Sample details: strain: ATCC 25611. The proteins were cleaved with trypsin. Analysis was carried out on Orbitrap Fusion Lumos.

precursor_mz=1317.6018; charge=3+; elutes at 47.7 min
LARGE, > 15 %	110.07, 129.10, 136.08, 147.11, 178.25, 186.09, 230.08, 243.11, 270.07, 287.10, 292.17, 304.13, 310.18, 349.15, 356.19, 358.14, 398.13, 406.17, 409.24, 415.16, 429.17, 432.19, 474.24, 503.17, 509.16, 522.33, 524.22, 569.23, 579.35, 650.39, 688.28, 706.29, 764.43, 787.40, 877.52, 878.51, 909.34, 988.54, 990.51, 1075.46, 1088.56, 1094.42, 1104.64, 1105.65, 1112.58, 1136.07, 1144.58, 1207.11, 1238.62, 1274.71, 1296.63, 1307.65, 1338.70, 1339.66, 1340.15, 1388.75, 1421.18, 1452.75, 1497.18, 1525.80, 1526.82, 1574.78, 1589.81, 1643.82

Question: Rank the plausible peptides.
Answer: NDGAGQYGYNAYSNGDQPVYNIHNSM[+15.9949]VQLNAGIVYK
ID confidence: 99%

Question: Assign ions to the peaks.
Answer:
110.07  imm H
129.10  y1-H2O
136.08  imm Y
147.11  y1
186.09  internal GQ
230.08  b2
243.11  internal NAG
270.07  b3-NH3
287.10  b3
292.17  y2-H2O
310.18  y2
349.15  internal GQY
356.19  internal QLN
358.14  b4
398.13  b5-NH3
406.17  internal GQYG
409.24  y3
415.16  b5
474.24  internal PVYN
522.33  y4
579.35  y5
650.39  y6
706.29  b7
764.43  y7
877.52  y8
909.34  b9-NH3
988.54  y9-NH3
990.51  y17 2+
1088.56  y19 2+
1094.42  b11-NH3
1104.64  y10
1105.65  y10 iso1
1238.62  y22 2+
1274.71  y12-CH4SO
1338.70  y12
1388.75  y13-CH4SO
1452.75  y13
1589.81  y14